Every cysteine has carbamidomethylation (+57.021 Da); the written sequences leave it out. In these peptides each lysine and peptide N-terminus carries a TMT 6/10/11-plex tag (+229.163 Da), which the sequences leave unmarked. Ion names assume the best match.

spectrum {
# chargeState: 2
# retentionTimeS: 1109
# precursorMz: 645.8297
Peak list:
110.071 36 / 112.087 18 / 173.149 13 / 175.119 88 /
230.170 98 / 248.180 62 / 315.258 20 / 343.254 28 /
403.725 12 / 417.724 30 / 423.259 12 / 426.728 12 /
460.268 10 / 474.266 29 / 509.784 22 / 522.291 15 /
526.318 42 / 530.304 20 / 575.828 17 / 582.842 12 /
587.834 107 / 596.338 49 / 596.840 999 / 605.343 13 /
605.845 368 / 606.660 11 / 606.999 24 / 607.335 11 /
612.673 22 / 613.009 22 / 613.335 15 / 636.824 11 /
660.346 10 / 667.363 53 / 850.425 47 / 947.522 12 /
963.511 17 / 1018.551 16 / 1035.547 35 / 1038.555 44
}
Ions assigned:
- 175.119: y1 +R
- 530.304: y5
- 667.363: y6 +H
- 343.254: b1 +L
- 850.425: y9-H3PO4
- 526.318: b4-H3PO4
- 417.724: b7-H3PO4²⁺
- 947.522: b8-H3PO4
- 474.266: b8-H3PO4²⁺
- 1018.551: b9-H3PO4
- 509.784: b9-H3PO4²⁺
- 315.258: a1
- 596.840: parent-H3PO4²⁺
- 636.824: parent-H2O²⁺
- 110.071: imm H
- 112.087: imm R-NH3
- 230.170: intact tag
Leading candidate: LGGS(ph)HGNLAR - very strong, 99%
Mods: phosphorylation on S4
Calculated mass: 1289.6444 Da
Share of listed intensity explained: 63%
Bonds covered: 4 of 9
Stretches of unproven order: G2-S4, G6-A9

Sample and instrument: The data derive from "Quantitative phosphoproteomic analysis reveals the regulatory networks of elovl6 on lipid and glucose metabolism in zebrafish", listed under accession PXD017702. The sample material stems from Danio rerio. Conditions of this sample: material: liver; extract: IMAC phosphopeptide enrichment; tmt mix: wild type and elovl6 knockout livers. Digestion protease: trypsin. Peptides were fragmented with HCD and the spectra were recorded on Q Exactive Plus.